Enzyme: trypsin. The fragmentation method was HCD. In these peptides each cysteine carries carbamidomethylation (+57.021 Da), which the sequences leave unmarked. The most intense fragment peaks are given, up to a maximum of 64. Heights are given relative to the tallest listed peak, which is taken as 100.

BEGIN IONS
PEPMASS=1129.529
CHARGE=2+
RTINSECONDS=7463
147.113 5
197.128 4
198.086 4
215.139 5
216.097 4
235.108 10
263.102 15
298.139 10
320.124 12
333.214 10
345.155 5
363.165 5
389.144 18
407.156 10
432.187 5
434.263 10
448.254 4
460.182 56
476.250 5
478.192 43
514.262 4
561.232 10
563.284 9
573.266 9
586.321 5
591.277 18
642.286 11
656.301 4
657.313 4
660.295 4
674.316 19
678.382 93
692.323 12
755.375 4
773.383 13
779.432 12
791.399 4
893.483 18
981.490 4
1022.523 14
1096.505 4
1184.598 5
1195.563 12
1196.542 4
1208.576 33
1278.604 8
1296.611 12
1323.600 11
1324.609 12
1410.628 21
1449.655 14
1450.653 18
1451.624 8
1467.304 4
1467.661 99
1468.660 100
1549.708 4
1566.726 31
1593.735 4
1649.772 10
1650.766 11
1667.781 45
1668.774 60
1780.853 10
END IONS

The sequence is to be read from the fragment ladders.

With m/z 1129.529 and charge 2+, the precursor has a neutral mass of 2257.043 Da.

y ladder as read from the C-terminus, with water plus a proton (19.018) as the base:
y1 147.113: +128.095 = K
y3 333.214: +186.101 = a gap that could be S + V
y4 434.263: +101.049 = T
y6 678.382: +244.119 = a gap that could be F + P, or L/I + M
y7 779.432: +101.050 = T
y8 893.483: +114.051 = N
y9 1022.523: +129.040 = E
y11 1208.576: +186.053 = a gap that could be A + D, or E + G
y12 1323.600: +115.024 = D
y13 1410.628: +87.028 = S
y14 1467.661: +57.033 = G
y15 1566.726: +99.065 = V
y16 1667.781: +101.055 = T
y17 1780.853: +113.072 = L/I
Subtract the last y ion from the whole peptide (MH+): 477.20 = a gap, left open

The b series is read from the N-terminus and starts from a proton (1.007):
b2 263.102: +262.095 = a gap that could be D + F, or M + M
b3 320.124: +57.022 = G
b4 407.156: +87.032 = S
b5 478.192: +71.036 = A
b6 591.277: +113.085 = L/I
b7 692.323: +101.046 = T
b8 791.399: +99.076 = V

Together the steps give {262.095}GSALTVGSD{186.053}ENT{244.119}T{186.101}K, with each open stretch written as its mass. Read L as L or I.

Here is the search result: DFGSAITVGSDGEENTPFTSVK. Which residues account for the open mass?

262.095 Da is DF, whose residues add up to 262.095.
186.053 Da is GE, whose residues add up to 186.064.
244.119 Da is PF, whose residues add up to 244.121.
186.101 Da is SV, whose residues add up to 186.100.
Whole peptide: calculated 2257.039 Da, measured 2257.043.

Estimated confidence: 99%
What each peak is:
ion	m/z
y_1	147.113
y_3	333.214
y_4	434.263
y_6	678.382
y_7	779.432
y_8	893.483
y_9	1022.523
y_11	1208.576
y_12	1323.600
y_13	1410.628
y_14	1467.661
y_15	1566.726
y_16	1667.781
y_17	1780.853
b_2	263.102
b_3	320.124
b_4	407.156
b_5	478.192
b_6	591.277
b_7	692.323
b_8	791.399
y_14-H2O	1449.655
y_14-NH3	1450.653
y_15-NH3	1549.708
y_16-H2O	1649.772
y_16-NH3	1650.766
b_4-H2O	389.144
b_5-H2O	460.182
b_6-H2O	573.266
b_7-H2O	674.316
b_8-H2O	773.383
a_2	235.108
a_6	563.284
int(IT-H2O)	197.128
int(NT-H2O)	198.086
int(IT)	215.139
int(NT)	216.097
int(FGSA)	363.165
y_12 isotope	1324.609
y_14 isotope	1468.660
y_16 isotope	1668.774